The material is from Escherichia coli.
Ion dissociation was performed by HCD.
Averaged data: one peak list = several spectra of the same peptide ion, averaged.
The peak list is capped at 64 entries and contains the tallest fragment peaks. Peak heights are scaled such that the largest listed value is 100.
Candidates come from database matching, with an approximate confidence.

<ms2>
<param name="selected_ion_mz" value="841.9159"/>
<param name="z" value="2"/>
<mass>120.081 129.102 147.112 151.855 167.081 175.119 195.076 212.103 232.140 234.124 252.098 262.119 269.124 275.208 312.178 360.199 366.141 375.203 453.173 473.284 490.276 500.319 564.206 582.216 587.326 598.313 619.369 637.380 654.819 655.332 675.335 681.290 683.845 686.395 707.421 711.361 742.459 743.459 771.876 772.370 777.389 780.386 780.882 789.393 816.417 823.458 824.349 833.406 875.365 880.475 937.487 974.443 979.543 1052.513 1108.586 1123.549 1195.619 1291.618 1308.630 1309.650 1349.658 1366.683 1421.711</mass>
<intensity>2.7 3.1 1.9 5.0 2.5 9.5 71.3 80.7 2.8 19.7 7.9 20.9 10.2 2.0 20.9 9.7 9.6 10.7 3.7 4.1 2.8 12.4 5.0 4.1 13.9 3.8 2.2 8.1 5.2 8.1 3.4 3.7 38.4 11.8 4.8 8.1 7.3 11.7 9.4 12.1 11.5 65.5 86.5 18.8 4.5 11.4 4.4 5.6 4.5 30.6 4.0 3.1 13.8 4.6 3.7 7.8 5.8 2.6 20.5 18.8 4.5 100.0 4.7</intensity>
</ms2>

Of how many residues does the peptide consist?
Length: 15 residues.

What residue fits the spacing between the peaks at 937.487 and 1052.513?
The gap amounts to 115.026; the matching residue is aspartate (D) at residue mass 115.027.

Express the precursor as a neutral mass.
Neutral mass: 1681.817 Da; formula: (m/z − 1.00728) × 2.

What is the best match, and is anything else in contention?
NFIGQADNADHPQKK [high, 99%]

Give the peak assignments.
imm F	120.08
y1-H2O	129.10
y1	147.11
a2	234.12
b2	262.12
y2	275.21
b3	375.20
y4	500.32
y5	637.38
y12²⁺	654.82
y12²⁺+i	655.33
y13²⁺	711.36
parent-NH3²⁺	833.41
y8	937.49
y9	1052.51
y10	1123.55
y12	1308.63
y12+i	1309.65
y13	1421.71

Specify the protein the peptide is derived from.
Sensor histidine kinase CpxA (cpxA, P0AE82), residues 107 to 121.

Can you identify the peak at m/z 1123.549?
The signal at m/z 1123.549 is annotated y10: the last 10 residues (ADNADHPQKK), charge 1+.

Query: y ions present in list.
y1, y2, y4, y5, y8, y9, y10, y12 and y13.

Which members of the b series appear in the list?
b2 and b3.